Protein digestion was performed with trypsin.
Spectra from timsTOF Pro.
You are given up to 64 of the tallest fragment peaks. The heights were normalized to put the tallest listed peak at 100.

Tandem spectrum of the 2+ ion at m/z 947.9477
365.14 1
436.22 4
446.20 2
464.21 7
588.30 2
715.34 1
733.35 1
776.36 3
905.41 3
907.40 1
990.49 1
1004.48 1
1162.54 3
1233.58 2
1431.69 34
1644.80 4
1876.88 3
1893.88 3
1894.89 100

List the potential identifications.
SYGGVPTASAVEGMNLADR - 99%

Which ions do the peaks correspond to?
y5 (588.30), y7 (776.36), y8 (905.41), y9 (1004.48), y11 (1162.54), y12 (1233.58), y14 (1431.69), y17 (1644.80), b4 (365.14), b5 (464.21), b8 (733.35), b11 (990.49), b5-H2O (446.20), b8-H2O (715.34), a5 (436.22), parent (1894.89)

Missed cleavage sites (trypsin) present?
Zero missed sites.